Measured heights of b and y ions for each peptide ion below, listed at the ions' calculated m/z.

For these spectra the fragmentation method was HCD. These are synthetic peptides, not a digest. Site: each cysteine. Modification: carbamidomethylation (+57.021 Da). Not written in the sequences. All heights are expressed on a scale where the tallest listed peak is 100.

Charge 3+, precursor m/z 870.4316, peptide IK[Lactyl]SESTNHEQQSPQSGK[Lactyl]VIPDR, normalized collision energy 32
-----
	175.119 | 70 <y1>
	314.207 | 65 <b2>
	387.199 | 100 <y3>
	400.237 | 2 <y6²⁺>
	401.239 | 11 <b3>
	485.235 | 10 <b8²⁺>
	500.283 | 26 <y4>
	530.282 | 3 <b4>
	549.757 | 4 <b9²⁺>
	584.820 | 42 <y10²⁺>
	599.351 | 17 <y5>
	613.786 | 4 <b10²⁺>
	628.336 | 6 <y11²⁺>
	677.815 | 2 <b11²⁺>
	721.331 | 8 <b12²⁺>
	799.467 | 7 <y6>
	877.403 | 2 <b15²⁺>
	889.445 | 1 <y15²⁺>
	943.521 | 23 <y8>
	946.466 | 7 <y16²⁺>
	969.464 | 9 <b8>
	1040.506 | 5 <y18²⁺>
	1071.579 | 15 <y9>
	1098.506 | 10 <b9>
	1148.544 | 59 <y20²⁺>
	1168.632 | 38 <y10>
	1248.602 | 10 <y21²⁺>
	1255.664 | 27 <y11>
	1383.723 | 3 <y12>
	1441.655 | 3 <b12>
	1640.824 | 3 <y14>
	1810.820 | 3 <b16>
-----

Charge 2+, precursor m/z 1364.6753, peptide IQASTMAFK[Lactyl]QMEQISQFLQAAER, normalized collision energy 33
-----
	175.119 | 29 <y1>
	242.150 | 37 <b2>
	304.162 | 15 <y2>
	313.187 | 21 <b3>
	375.199 | 28 <y3>
	400.219 | 4 <b4>
	446.236 | 40 <y4>
	501.267 | 2 <b5>
	574.294 | 37 <y5>
	632.307 | 4 <b6>
	687.378 | 30 <y6>
	703.344 | 5 <b7>
	834.447 | 36 <y7>
	850.413 | 4 <b8>
	962.505 | 21 <y8>
	1049.537 | 100 <y9>
	1050.529 | 49 <b9>
	1162.621 | 36 <y10>
	1178.587 | 2 <b10>
	1290.680 | 37 <y11>
	1309.628 | 2 <b11>
	1419.723 | 41 <y12>
	1550.763 | 44 <y13>
	1678.822 | 37 <y14>
	1679.813 | 31 <b14>
	1878.938 | 23 <y15>
-----

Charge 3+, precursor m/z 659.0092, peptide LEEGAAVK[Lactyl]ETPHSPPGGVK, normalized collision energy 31
-----
	147.113 | 33 <y1>
	152.105 | 3 <y3²⁺>
	243.134 | 100 <b2>
	246.181 | 2 <y2>
	303.203 | 2 <y3>
	360.224 | 4 <y4>
	372.177 | 7 <b3>
	389.714 | 7 <y8²⁺>
	438.240 | 4 <y9²⁺>
	457.277 | 1 <y5>
	488.764 | 7 <y10²⁺>
	553.285 | 20 <y11²⁺>
	554.330 | 48 <y6>
	571.272 | 16 <b6>
	641.362 | 36 <y7>
	653.344 | 36 <y12²⁺>
	702.878 | 28 <y13²⁺>
	738.396 | 24 <y14²⁺>
	773.915 | 4 <y15²⁺>
	778.421 | 10 <y8>
	802.426 | 9 <y16²⁺>
	866.947 | 28 <y17²⁺>
	875.473 | 51 <y9>
	931.468 | 9 <y18²⁺>
	976.521 | 19 <y10>
	1105.564 | 3 <y11>
	1305.680 | 23 <y12>
	1404.748 | 6 <y13>
	1475.785 | 1 <y14>
-----

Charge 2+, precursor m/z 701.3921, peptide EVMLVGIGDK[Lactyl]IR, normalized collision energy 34
-----
	175.119 | 39 <y1>
	229.118 | 37 <b2>
	288.203 | 4 <y2>
	360.159 | 26 <b3>
	473.243 | 8 <b4>
	488.319 | 13 <y3>
	572.311 | 100 <b5>
	603.346 | 5 <y4>
	660.367 | 23 <y5>
	830.473 | 89 <y7>
	914.465 | 5 <b9>
	929.541 | 55 <y8>
	1042.625 | 17 <y9>
	1173.666 | 15 <y10>
-----

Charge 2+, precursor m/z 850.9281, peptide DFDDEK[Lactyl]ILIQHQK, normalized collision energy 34
-----
	147.113 | 18 <y1>
	263.103 | 40 <b2>
	275.171 | 25 <y2>
	378.130 | 30 <b3>
	412.230 | 77 <y3>
	493.157 | 25 <b4>
	540.289 | 40 <y4>
	622.199 | 22 <b5>
	653.373 | 54 <y5>
	662.367 | 6 <y10²⁺>
	766.457 | 100 <y6>
	822.315 | 20 <b6>
	879.541 | 66 <y7>
	935.399 | 14 <b7>
	1079.657 | 33 <y8>
	1208.700 | 14 <y9>
	1323.727 | 11 <y10>
	1438.754 | 11 <y11>
-----

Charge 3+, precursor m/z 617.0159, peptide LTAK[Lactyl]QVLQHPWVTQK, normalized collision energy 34
-----
	147.113 | 100 <y1>
	215.139 | 44 <b2>
	275.171 | 41 <y2>
	376.219 | 51 <y3>
	379.713 | 15 <y6²⁺>
	475.287 | 16 <y4>
	568.814 | 20 <y9²⁺>
	614.351 | 15 <b5>
	661.367 | 15 <y5>
	682.378 | 20 <y11²⁺>
	713.419 | 15 <b6>
	758.420 | 92 <y6>
	782.436 | 19 <y12²⁺>
	817.954 | 18 <y13²⁺>
	895.478 | 35 <y7>
	1136.621 | 36 <y9>
	1235.690 | 19 <y10>
	1363.748 | 15 <y11>
-----

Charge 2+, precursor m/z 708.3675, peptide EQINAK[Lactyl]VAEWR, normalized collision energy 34
-----
	175.119 | 45 <y1>
	258.108 | 57 <b2>
	361.198 | 58 <y2>
	371.193 | 5 <b3>
	430.735 | 1 <y6²⁺>
	490.241 | 17 <y3>
	556.273 | 3 <b5>
	561.278 | 56 <y4>
	660.346 | 62 <y5>
	860.462 | 53 <y6>
	931.500 | 46 <y7>
	1045.542 | 100 <y8>
	1055.537 | 1 <b9>
	1158.627 | 58 <y9>
-----

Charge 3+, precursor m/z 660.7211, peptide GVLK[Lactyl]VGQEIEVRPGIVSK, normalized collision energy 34
-----
	147.113 | 46 <y1>
	157.097 | 35 <b2>
	234.145 | 55 <y2>
	270.181 | 25 <b3>
	333.213 | 18 <y3>
	428.274 | 4 <y8²⁺>
	470.297 | 25 <b4>
	492.795 | 4 <y9²⁺>
	549.338 | 11 <y10²⁺>
	569.366 | 6 <b5>
	600.372 | 28 <y6>
	613.859 | 14 <y11²⁺>
	677.888 | 12 <y12²⁺>
	706.399 | 100 <y13²⁺>
	755.933 | 87 <y14²⁺>
	855.541 | 37 <y8>
	855.991 | 27 <y15²⁺>
	912.533 | 5 <y16²⁺>
	984.584 | 58 <y9>
	1097.668 | 46 <y10>
	1226.710 | 44 <y11>
	1354.769 | 4 <y12>
	1411.790 | 35 <y13>
	1510.859 | 13 <y14>
-----

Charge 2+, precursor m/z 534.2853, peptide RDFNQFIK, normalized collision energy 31
-----
	147.113 | 89 <y1>
	260.197 | 35 <y2>
	267.127 | 12 <b4²⁺>
	272.135 | 8 <b2>
	325.187 | 1 <y5²⁺>
	331.156 | 25 <b5²⁺>
	404.690 | 6 <b6²⁺>
	407.265 | 9 <y3>
	419.204 | 10 <b3>
	461.233 | 1 <b7²⁺>
	533.247 | 22 <b4>
	649.367 | 1 <y5>
	661.305 | 100 <b5>
	796.435 | 3 <y6>
	808.374 | 77 <b6>
	911.462 | 3 <y7>
	921.458 | 27 <b7>
-----

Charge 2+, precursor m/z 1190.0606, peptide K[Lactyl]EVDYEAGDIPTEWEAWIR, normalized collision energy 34
-----
	175.119 | 30 <y1>
	288.203 | 11 <y2>
	330.166 | 52 <b2>
	429.234 | 21 <b3>
	474.282 | 10 <y3>
	544.261 | 16 <b4>
	545.319 | 20 <y4>
	674.362 | 10 <y5>
	707.325 | 5 <b5>
	860.441 | 23 <y6>
	989.484 | 5 <y7>
	1187.584 | 100 <y9>
	1300.668 | 36 <y10>
	1415.695 | 10 <y11>
	1472.717 | 29 <y12>
	1543.754 | 24 <y13>
	1672.797 | 9 <y14>
	1835.860 | 8 <y15>
	1950.887 | 6 <y16>
-----